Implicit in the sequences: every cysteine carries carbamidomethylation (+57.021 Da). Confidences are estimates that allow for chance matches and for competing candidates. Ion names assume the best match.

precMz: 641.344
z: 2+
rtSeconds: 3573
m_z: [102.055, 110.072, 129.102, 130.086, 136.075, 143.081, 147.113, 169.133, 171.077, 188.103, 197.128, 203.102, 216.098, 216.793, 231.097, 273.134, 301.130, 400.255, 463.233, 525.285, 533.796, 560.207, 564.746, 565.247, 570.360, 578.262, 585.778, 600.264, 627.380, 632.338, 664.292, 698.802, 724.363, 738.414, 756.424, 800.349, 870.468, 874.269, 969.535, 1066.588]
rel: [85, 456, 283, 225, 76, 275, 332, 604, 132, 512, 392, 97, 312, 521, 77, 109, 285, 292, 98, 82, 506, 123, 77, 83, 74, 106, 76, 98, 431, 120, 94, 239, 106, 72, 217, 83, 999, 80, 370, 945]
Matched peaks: 870.47 (y9); 1066.59 (y11); 169.13 (int PV-CO); 188.10 (a2); 533.80 (y11^2); 627.38 (y7); 197.13 (int PV); 969.54 (y10); 147.11 (y1); 216.10 (b2); 400.26 (y4); 129.10 (y1-H2O); 130.09 (y1-NH3); 756.42 (y8); 632.34 (precursor-H2O^2); 102.06 (imm(E)); 525.29 (y11-NH3^2); 570.36 (y6); 738.41 (y8-H2O)
Matches:
* NTPVNEGGLGPVK (very strong, 99%)
Formula: C55H92N16O19; Calculated mass: 1280.6725 Da; Intensity explained: 68%; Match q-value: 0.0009; Residues the ladder does not order: N1-T2, G8-L9, G10-V12

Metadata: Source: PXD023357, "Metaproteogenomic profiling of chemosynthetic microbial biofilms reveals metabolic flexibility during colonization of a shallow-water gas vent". Proteins extracted in Laemmli buffer with DTT, sonication, 95 °C, then urea; SDS-PAGE in-gel tryptic digest; label-free nanoLC-MS/MS on C18 with Q Exactive HF, data-dependent top-20 HCD; X!Tandem search against metagenomes. Digestion protease: trypsin.